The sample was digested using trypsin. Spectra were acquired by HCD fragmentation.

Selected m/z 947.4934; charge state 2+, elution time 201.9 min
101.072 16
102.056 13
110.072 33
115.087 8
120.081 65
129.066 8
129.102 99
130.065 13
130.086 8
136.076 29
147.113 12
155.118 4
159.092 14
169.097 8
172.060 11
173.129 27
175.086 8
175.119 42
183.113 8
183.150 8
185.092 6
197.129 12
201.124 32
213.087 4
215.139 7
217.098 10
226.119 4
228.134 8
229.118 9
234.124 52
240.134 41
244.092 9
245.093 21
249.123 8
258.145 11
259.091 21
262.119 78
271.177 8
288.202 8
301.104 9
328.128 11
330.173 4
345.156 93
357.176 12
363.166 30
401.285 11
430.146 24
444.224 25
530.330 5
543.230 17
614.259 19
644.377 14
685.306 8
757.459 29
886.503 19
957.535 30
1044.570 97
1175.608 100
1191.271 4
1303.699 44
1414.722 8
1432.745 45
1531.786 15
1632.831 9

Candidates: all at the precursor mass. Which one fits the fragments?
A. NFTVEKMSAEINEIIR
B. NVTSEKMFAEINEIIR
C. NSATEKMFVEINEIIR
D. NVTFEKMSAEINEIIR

Choose A, NFTVEKMSAEINEIIR. A count of matched b and y ions gives 14 for A, 8 for B, 7 for C and 12 for D.

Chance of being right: 0.99
Peak labels: 1175.608 y10 | 1044.570 y9 | 345.156 b3-H2O | 262.119 b2 | 120.081 immonium F | 234.124 a2 | 1432.745 y12 | 1303.699 y11 | 175.119 y1 | 240.134 int. EK-H2O | 201.124 int. TV | 363.166 b3 | 957.535 y8 | 757.459 y6 | 173.129 int. TV-CO | 444.224 b4-H2O | 245.093 b2-NH3 | 886.503 y7 | 644.377 y5 | 102.056 immonium E | 357.176 int. EIN | 401.285 y3 | 258.145 int. EK | 244.092 int. NE | 229.118 int. VE | 183.113 int. TV-H2O | 288.202 y2 | 1414.722 y12-H2O | 249.123 int. FT | 228.134 int. IN | 271.177 y2-NH3 | 530.330 y4